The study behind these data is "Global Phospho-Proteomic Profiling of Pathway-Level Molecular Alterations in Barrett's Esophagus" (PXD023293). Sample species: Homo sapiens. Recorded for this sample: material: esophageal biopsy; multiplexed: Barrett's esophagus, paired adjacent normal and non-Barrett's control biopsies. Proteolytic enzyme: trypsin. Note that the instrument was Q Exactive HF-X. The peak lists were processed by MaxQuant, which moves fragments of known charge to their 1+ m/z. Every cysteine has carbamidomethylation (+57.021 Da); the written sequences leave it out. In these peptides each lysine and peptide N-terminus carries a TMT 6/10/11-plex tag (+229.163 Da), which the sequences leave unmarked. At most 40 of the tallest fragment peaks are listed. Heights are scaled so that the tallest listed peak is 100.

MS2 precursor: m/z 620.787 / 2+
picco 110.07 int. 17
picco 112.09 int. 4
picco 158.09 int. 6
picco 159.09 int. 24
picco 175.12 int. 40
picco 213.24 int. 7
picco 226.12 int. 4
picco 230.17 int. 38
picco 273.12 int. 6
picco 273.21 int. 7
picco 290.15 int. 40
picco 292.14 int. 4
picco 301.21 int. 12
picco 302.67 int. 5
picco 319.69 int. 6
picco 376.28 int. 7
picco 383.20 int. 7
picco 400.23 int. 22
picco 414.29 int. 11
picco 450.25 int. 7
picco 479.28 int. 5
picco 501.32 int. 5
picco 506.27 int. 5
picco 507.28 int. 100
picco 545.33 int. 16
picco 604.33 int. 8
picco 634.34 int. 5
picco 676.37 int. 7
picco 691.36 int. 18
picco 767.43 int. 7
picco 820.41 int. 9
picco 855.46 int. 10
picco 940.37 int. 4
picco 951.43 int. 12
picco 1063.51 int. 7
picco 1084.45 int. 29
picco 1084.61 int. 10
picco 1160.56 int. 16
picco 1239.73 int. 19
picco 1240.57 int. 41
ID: ALMMCDDR (almost certain, 99%)
Chemical formula: C46[13C]4H86N13[15N]O16S3; Intensity explained: 40%; Precursor neutral mass: 1239.559 Da; Order not shown by the fragments: C5-D6
Identified fragments:
ion	m/z
imm R-17	112.09
y1-17	158.09
y1	175.12
cleaved tag	230.17
y2-17	273.12
a1	273.21
y2	290.15
b1	301.21
b2	414.29
b3	545.33
b4	676.37
y7	940.37
b6	951.43
precursor	1240.57